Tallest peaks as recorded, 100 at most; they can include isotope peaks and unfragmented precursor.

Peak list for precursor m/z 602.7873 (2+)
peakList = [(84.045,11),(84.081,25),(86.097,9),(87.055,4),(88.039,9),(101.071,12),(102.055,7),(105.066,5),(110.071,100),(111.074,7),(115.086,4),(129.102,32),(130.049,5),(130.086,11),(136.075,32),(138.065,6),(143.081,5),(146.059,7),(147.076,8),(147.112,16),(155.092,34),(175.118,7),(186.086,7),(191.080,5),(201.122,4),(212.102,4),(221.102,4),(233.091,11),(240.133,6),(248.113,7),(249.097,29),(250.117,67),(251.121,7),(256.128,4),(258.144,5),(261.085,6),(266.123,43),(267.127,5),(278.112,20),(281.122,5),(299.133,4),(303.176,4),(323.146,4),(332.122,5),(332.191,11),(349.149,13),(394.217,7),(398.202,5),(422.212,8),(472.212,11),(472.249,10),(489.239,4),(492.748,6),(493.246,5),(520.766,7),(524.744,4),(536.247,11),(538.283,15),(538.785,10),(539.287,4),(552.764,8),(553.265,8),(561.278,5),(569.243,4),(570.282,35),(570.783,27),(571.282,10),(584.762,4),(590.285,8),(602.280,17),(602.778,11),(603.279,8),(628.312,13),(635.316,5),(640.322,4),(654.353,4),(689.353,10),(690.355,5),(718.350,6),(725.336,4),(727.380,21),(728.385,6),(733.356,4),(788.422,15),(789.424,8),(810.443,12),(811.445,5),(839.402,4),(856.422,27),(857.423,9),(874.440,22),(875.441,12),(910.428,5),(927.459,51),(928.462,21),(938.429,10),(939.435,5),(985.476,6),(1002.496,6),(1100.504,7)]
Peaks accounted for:
y1: 147.076
y5: 472.212
y6: 628.312
y7: 727.380
y8: 856.422
y9: 927.459
b2: 278.112
b3: 349.149
b6: 733.356
y1-NH3: 130.049
y2-H2O: 186.086
y8-NH3: 839.402
y9-NH3: 910.428
b2-NH3: 261.085
b3-NH3: 332.122
a1: 87.055
a2: 250.117
Imm-E-H2O: 84.045
Imm-Q: 101.071
Imm-E: 102.055
Imm-Y: 136.075
a2 iso1: 251.121
y7 iso1: 728.385
y8 iso1: 857.423
y9 iso1: 928.462
Shortlist:
1. NYAEVRPNGGQ: 99%
Calculated mass: 1203.5632 Da | Bonds covered: 6 of 10 | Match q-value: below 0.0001 | Precursor neutral mass: 1203.560 Da | Order not fixed by the main ion series: N1-Y2, P7-G10

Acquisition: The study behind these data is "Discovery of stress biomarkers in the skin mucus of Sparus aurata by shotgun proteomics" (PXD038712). Source species: Sparus aurata. The sample: material: skin mucus; treatment: hypoxia. Proteins were subjected to digestion with trypsin. The data come from Q Exactive.